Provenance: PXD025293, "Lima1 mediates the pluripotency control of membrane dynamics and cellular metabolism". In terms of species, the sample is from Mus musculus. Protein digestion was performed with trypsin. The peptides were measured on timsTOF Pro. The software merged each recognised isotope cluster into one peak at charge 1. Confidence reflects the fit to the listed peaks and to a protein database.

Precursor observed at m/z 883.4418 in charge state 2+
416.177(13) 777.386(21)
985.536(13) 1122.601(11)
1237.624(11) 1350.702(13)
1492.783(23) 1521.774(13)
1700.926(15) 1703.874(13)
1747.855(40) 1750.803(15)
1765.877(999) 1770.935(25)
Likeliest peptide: TGDAALDHDQALAQAIR
Est. probability: 90%
Modifications: none
Calculated mass: 1764.8755 Da
Mass error: -3.6 ppm
Source protein: Band 4.1-like protein 2 (Epb41l2, O70318)
Species: Mus musculus
Measured neutral mass: 1764.869 Da
Termini: one end was not made by the enzyme
Residues whose order the peaks leave open: T1-D3, D9-R17
Marked peaks: 416.18 is b5; 985.54 is y9; 1122.60 is y10; 1237.62 is y11; 1350.70 is y12; 1492.78 is y14; 1765.88 is parent